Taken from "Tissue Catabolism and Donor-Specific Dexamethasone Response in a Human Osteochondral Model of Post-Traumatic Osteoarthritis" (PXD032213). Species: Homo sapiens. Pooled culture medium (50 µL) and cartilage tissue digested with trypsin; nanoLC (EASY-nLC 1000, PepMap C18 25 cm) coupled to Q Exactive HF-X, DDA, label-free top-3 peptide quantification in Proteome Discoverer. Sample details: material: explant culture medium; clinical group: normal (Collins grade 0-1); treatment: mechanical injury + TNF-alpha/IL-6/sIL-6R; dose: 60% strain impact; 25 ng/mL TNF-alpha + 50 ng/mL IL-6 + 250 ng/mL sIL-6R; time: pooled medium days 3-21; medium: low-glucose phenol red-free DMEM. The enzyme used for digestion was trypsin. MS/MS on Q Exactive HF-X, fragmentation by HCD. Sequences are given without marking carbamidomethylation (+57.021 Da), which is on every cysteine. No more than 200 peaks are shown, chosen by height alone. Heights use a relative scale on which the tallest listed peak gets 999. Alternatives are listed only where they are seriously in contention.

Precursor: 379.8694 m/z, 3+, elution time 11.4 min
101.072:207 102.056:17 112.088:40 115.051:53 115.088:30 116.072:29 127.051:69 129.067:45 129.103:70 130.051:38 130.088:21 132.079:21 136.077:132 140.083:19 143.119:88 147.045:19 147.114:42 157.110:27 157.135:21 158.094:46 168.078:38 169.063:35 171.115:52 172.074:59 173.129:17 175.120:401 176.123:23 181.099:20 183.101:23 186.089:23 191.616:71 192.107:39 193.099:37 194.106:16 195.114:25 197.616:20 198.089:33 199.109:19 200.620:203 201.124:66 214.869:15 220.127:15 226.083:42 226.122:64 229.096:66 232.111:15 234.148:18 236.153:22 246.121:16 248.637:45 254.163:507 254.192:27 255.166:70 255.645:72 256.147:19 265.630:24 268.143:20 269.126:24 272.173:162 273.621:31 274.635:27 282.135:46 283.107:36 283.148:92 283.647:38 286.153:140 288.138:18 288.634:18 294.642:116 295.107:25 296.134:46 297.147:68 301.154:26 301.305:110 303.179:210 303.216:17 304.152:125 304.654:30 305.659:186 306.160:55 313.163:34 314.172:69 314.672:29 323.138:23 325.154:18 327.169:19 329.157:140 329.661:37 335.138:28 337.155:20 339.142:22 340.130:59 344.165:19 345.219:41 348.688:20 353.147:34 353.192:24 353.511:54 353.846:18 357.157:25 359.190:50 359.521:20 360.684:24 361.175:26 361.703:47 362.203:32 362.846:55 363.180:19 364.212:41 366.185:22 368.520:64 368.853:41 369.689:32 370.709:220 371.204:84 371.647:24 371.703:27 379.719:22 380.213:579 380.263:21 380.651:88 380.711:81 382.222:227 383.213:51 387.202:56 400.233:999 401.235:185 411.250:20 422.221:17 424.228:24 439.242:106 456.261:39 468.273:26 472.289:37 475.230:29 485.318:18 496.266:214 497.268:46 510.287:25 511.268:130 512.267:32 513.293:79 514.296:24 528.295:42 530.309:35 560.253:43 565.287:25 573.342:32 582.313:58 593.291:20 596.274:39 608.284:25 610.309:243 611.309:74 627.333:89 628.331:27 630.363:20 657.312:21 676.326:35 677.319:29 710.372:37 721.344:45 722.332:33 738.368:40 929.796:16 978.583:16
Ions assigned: y1+ (175.120), y2+ (303.179), y3+ (400.233), y3++ (200.620), y4+ (528.295), b2+ (254.163), b3+ (382.222), b3++ (191.616), b4+ (439.242), b4++ (220.127), b5+ (496.266), b5++ (248.637), b6+ (610.309), b6++ (305.659), b7+ (738.368), b7++ (369.689), y1-H2O+ (157.110), y1-NH3+ (158.094), y2-NH3+ (286.153), y3-NH3++ (192.107), y4-NH3+ (511.268), b2-H2O+ (236.153), b3-H2O+ (364.212), b3-NH3++ (183.101), b4-NH3+ (422.221), b6-NH3++ (297.147), b7-NH3+ (721.344), b7-H2O++ (360.684), b7-NH3++ (361.175), a4+ (411.250), a5+ (468.273), a6+ (582.313), a7+ (710.372), internal-GG (115.051), internal-GN (172.074), internal-QG (186.089), internal-PQ (226.122), internal-GGN (229.096), internal-QGGN (357.157), immonium Q (101.072), immonium R-NH3 (112.088), y1+ M+1 (176.123), y3++ M+1 (201.124), b2+ M+1 (255.166), b6++ M+1 (306.160), y3+ M+1 (401.235), b5+ M+1 (497.268), y4-NH3+ M+1 (512.267), b6+ M+1 (611.309)
Putative peptide: RPQGGNQPQR
Confidence: 0.99
Mods: none
Molecular formula: C45H76N20O15
Monoisotopic mass: 1136.5799 Da
Precursor error: +5.7 ppm
Matched intensity: 50%
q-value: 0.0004
Observed mass: 1136.586 Da